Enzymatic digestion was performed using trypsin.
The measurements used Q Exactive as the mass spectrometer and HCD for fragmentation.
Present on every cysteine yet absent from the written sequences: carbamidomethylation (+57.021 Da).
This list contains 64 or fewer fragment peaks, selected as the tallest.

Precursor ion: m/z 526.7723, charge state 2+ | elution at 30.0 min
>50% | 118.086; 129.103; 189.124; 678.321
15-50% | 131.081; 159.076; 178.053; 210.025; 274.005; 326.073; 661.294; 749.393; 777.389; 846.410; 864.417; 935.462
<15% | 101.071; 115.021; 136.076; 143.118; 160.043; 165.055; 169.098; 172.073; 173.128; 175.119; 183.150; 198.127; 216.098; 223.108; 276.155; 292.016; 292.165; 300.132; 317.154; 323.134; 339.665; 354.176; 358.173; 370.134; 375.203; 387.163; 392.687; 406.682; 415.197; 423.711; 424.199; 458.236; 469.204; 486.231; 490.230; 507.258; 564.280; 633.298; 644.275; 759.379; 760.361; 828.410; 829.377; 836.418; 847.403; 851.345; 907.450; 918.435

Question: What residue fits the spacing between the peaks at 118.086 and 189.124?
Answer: It works out to 71.038, which fits alanine (A) (residue mass 71.037).

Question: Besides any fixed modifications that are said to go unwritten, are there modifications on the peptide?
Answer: No modification to report.

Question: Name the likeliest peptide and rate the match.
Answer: KYSQGNVSAV (0.99)

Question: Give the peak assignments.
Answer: y1 (118.09); y2 (189.12); y3 (276.16); b2 (292.17); b4 (507.26); b5 (564.28); b6 (678.32); b6 2+ (339.67); b7 (777.39); b8 (864.42); b9 (935.46); b4-NH3 (490.23); b6-NH3 (661.29); b7-H2O (759.38); b7-NH3 (760.36); b8-H2O (846.41); b8-NH3 (847.40); b8-H2O 2+ (423.71); b8-NH3 2+ (424.20); b9-NH3 (918.44); a7 (749.39); int. SA-CO (131.08); int. SA (159.08); int. GN (172.07); int. SQ (216.10); int. QGN (300.13); int. GNVS (358.17); int. SQGN (387.16); Imm-Q (101.07); Imm-Y (136.08)